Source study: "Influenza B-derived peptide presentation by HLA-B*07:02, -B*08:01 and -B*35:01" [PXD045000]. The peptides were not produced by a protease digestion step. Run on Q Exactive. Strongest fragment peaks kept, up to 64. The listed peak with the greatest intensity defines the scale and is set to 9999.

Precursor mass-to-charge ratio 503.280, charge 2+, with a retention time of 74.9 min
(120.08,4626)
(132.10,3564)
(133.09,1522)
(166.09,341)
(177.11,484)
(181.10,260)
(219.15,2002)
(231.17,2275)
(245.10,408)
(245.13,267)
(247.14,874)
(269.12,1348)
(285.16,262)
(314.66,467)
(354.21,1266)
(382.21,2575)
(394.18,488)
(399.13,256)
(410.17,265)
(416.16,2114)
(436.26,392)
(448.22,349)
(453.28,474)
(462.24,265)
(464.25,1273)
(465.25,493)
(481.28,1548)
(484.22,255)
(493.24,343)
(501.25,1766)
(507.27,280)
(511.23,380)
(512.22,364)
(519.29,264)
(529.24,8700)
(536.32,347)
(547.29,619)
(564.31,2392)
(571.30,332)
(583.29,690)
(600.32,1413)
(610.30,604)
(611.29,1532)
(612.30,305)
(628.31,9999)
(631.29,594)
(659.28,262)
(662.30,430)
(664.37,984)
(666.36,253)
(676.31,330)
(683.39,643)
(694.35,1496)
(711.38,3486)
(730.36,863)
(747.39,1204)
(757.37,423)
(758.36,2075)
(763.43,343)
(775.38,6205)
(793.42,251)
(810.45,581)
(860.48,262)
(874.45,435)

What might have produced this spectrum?
M(ox)PGNIVFVL (confidence 0.99)

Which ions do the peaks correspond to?
132.10 = y1, 231.17 = y2, 245.10 = b2, 416.16 = b4, 529.24 = b5, 628.31 = b6, 775.38 = b7, 874.45 = b8, 181.10 = b2-CH4SO, 399.13 = b4-NH3, 465.25 = b5-CH4SO, 511.23 = b5-H2O, 512.22 = b5-NH3, 564.31 = b6-CH4SO, 610.30 = b6-H2O, 611.29 = b6-NH3, 711.38 = b7-CH4SO, 757.37 = b7-H2O, 758.36 = b7-NH3, 810.45 = b8-CH4SO, 501.25 = a5, 600.32 = a6, 747.39 = a7, 219.15 = VF-CO internal, 247.14 = VF internal, 269.12 = PGN internal, 285.16 = GNI internal, 382.21 = PGNI internal, 481.28 = PGNIV internal

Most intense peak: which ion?
The peak at m/z 628.31 is assigned to b6, which represents the first 6 residues (MPGNIV), charge 1+.